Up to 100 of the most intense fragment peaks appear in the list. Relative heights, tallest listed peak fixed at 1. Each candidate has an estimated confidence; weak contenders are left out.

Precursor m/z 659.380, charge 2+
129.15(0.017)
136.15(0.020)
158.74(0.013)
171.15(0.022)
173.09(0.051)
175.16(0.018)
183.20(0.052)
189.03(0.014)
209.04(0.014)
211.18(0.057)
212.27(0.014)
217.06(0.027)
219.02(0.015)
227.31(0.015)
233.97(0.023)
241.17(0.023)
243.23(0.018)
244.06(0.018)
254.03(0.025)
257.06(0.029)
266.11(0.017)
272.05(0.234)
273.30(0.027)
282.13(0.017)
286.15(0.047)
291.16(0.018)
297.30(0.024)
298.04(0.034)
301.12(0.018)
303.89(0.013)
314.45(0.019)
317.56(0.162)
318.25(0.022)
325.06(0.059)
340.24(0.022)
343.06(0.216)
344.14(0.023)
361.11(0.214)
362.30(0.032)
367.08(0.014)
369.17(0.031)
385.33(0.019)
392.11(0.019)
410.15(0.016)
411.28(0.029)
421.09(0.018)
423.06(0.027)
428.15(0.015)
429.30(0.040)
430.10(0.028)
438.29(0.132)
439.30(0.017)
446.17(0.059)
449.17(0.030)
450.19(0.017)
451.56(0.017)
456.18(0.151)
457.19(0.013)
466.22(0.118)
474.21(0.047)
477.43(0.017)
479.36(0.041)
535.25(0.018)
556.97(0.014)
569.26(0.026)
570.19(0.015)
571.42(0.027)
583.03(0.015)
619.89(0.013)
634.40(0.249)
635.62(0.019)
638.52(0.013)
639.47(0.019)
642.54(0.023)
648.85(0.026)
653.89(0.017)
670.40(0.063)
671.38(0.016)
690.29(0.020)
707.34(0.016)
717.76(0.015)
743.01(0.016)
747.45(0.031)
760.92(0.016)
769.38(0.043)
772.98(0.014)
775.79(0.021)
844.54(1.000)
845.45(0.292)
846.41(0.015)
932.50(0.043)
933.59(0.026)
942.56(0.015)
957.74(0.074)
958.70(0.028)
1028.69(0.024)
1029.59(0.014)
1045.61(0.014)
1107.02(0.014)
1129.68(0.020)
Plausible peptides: {"STTALPLPAPPPR": "99%"}
PTMs: none
Theoretical neutral mass: 1316.7452 Da
Share of listed intensity explained: 63%
Bonds covered: 7 of 12
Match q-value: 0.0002
From protein: Transcriptional regulator (BK022_20520, A0A1S1P245)
Taxon: Methylorubrum extorquens
Measured neutral mass: 1316.745 Da
Order taken from the database: S1-T2, T3-A4, P8-A9, P11-R13
Peak labels:
171.15 → b2-H2O
254.03 → y2-H2O
272.05 → y2 or b3-H2O
317.56 → y6++
343.06 → b4-H2O
361.11 → b4
362.30 → b4 13C
369.17 → y3
446.17 → a5
449.17 → y4-NH3
456.18 → b5-H2O
457.19 → b5-H2O 13C
466.22 → y4
474.21 → b5
479.36 → y9++
571.42 → b6
634.40 → y6
747.45 → y7
844.54 → y8
845.45 → y8 13C
957.74 → y9
958.70 → y9 13C
1129.68 → y11

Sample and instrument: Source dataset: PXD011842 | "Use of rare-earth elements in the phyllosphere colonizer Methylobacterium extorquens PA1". Sample origin: Methylorubrum extorquens PA1. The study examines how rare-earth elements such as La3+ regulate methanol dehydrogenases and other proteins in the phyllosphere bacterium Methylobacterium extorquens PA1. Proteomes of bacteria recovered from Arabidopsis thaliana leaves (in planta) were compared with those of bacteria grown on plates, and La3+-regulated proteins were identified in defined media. Recorded for this sample: strain: PA1; material: bacterial cells. Enzyme: trypsin. Instrument = Orbitrap Fusion; fragmentation = HCD. Low-resolution MS/MS; allow 0.5 m/z on fragment masses.